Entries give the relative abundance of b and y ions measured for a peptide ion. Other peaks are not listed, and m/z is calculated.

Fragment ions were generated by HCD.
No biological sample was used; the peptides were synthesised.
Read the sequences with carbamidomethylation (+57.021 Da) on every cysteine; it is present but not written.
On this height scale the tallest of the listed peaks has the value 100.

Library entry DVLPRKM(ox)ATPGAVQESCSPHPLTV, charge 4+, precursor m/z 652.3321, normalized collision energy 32
(110.071,12)(immonium H) (118.086,27)(y1) (215.103,65)(b2) (219.134,41)(y2) (328.187,18)(b3) (332.218,3)(y3) (418.561,2)(b12(3+)) (429.271,31)(y4) (455.726,2)(y8(2+)) (464.258,8)(b8(2+))
(494.270,2)(b14(3+)) (514.781,5)(b9(2+)) (537.284,4)(b15(3+)) (563.308,4)(b10(2+)) (566.330,16)(y5) (581.341,7)(b5) (591.819,20)(b11(2+)) (627.337,100)(b12(2+)) (663.382,43)(y6) (676.871,66)(b13(2+))
(726.686,3)(b20(3+)) (740.901,28)(b14(2+)) (750.414,18)(y7) (796.731,2)(b22(3+)) (805.422,9)(b15(2+)) (830.414,2)(b23(3+)) (848.938,3)(b16(2+)) (910.445,22)(y8) (927.508,11)(b8) (997.477,23)(y9)
(1028.556,8)(b9) (1126.520,15)(y10)

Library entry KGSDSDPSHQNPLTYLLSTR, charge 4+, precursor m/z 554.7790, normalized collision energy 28
(137.081,2)(b3(2+)) (175.119,3)(y1) (238.645,4)(y4(2+)) (276.167,4)(y2) (295.187,3)(y5(2+)) (363.199,38)(y3) (376.719,2)(y6(2+)) (385.167,2)(b11(3+)) (417.518,1)(b12(3+)) (476.283,71)(y4)
(488.895,9)(b14(3+)) (520.226,4)(b10(2+)) (577.247,100)(b11(2+)) (589.367,30)(y5) (590.242,12)(b6) (625.773,14)(b12(2+)) (682.315,16)(b13(2+)) (732.839,21)(b14(2+)) (752.430,21)(y6) (814.371,18)(b15(2+))
(853.478,32)(y7) (870.913,7)(b16(2+)) (911.385,2)(b9) (1039.444,1)(b10) (1153.487,2)(b11)

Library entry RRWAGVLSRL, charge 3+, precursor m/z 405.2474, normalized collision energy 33
(132.102,47)(y1) (157.108,15)(b2(2+)) (250.148,6)(b3(2+)) (313.210,9)(b2) (314.177,15)(b5(2+)) (363.712,24)(b6(2+)) (375.235,97)(y3) (420.254,29)(b7(2+)) (463.770,24)(b8(2+)) (488.319,100)(y4)
(529.317,6)(y9(2+)) (587.388,21)(y5) (644.409,35)(y6) (715.446,12)(y7) (726.416,9)(b6) (901.525,12)(y8)

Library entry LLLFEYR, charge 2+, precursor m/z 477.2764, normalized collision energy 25
(175.119,2)(y1) (227.175,59)(b2) (338.182,10)(y2) (340.259,6)(b3) (364.192,10)(y5(2+)) (420.734,2)(y6(2+)) (467.225,12)(y3) (614.293,45)(y4) (727.377,100)(y5) (840.461,11)(y6)

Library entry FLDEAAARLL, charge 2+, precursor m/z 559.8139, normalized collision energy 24
(132.102,4)(y1) (245.186,13)(y2) (261.160,75)(b2) (376.187,30)(b3) (401.287,13)(y3) (429.738,4)(y8(2+)) (437.725,26)(b8(2+)) (472.324,31)(y4) (486.280,6)(y9(2+)) (494.267,18)(b9(2+))
(505.229,16)(b4) (543.361,53)(y5) (576.266,13)(b5) (614.398,43)(y6) (647.304,7)(b6) (718.341,2)(b7) (743.441,21)(y7) (858.468,100)(y8) (874.442,10)(b8) (971.552,6)(y9)
(987.526,3)(b9)

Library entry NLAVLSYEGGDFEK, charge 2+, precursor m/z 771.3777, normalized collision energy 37
(147.113,9)(y1) (228.134,100)(b2) (276.155,8)(y2) (299.171,80)(b3) (398.240,10)(b4) (423.224,20)(y3) (538.251,8)(y4) (595.272,9)(y5) (652.294,30)(y6) (781.336,14)(y7)
(944.400,11)(y8) (1031.432,22)(y9) (1144.516,16)(y10) (1243.584,6)(y11) (1314.621,5)(y12)

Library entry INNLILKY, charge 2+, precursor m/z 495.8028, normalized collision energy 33
(182.081,38)(y1) (228.134,78)(b2) (310.176,93)(y2) (342.177,100)(b3) (423.260,51)(y3) (455.261,62)(b4) (536.344,33)(y4) (568.345,23)(b5) (649.428,14)(y5) (681.429,2)(b6)
(763.471,34)(y6) (877.514,63)(y7)

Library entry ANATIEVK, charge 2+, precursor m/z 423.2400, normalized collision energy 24
(147.113,14)(y1) (186.087,69)(b2) (246.181,30)(y2) (257.124,12)(b3) (295.181,1)(y5(2+)) (330.700,2)(y6(2+)) (358.172,2)(b4) (375.224,15)(y3) (387.721,5)(y7(2+)) (488.308,71)(y4)
(589.356,53)(y5) (660.393,100)(y6) (774.436,16)(y7)

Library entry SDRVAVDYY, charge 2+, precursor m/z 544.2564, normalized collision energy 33
(182.081,41)(y1) (345.145,9)(y2) (359.167,4)(b3) (372.188,1)(b7(2+)) (458.236,2)(b4) (529.273,14)(b5) (628.341,12)(b6) (743.368,100)(b7) (906.432,20)(b8)

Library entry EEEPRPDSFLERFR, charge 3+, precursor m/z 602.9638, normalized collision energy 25
(175.119,9)(y1) (239.648,15)(y3(2+)) (259.092,4)(b2) (477.761,100)(y7(2+)) (583.801,13)(y9(2+)) (710.378,7)(y11(2+)) (743.352,2)(b12(2+)) (774.900,2)(y12(2+)) (816.886,4)(b13(2+)) (853.369,28)(b7)
(1329.596,2)(b11)

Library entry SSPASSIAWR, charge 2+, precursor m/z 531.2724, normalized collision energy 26
(175.071,4)(b2) (175.119,3)(y1) (343.161,2)(b4) (361.198,2)(y2) (432.235,4)(y3) (444.240,100)(y8(2+)) (487.756,3)(y9(2+)) (545.319,3)(y4) (632.352,6)(y5) (719.383,15)(y6)
(790.421,8)(y7) (887.473,12)(y8)

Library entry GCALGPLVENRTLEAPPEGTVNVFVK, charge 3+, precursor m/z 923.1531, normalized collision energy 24
(147.113,2)(y1) (218.059,10)(b2) (246.181,2)(y2) (289.096,42)(b3) (393.250,3)(y3) (402.181,10)(b4) (459.202,11)(b5) (545.301,4)(y10(2+)) (593.827,100)(y11(2+)) (606.361,2)(y5)
(629.346,6)(y12(2+)) (634.824,1)(b12(2+)) (669.339,2)(b7) (691.366,2)(b13(2+)) (755.888,4)(b14(2+)) (768.407,4)(b8) (791.406,10)(b15(2+)) (839.933,6)(b16(2+)) (863.499,4)(y8) (878.983,1)(y16(2+))
(936.005,4)(y17(2+)) (992.541,2)(y9) (1000.526,11)(y18(2+)) (1050.060,5)(y19(2+)) (1089.594,15)(y10) (1106.602,1)(y20(2+)) (1155.129,29)(y21(2+)) (1183.639,42)(y22(2+)) (1186.647,28)(y11) (1240.181,9)(y23(2+))
(1257.684,4)(y12) (1275.700,5)(y24(2+)) (1386.726,2)(y13) (1510.768,3)(b14) (1581.805,14)(b15)

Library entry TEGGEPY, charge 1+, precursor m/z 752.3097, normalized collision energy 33
(182.081,6)(y1) (231.098,16)(b2) (279.134,100)(y2) (288.119,5)(b3) (345.140,7)(b4) (474.183,8)(b5)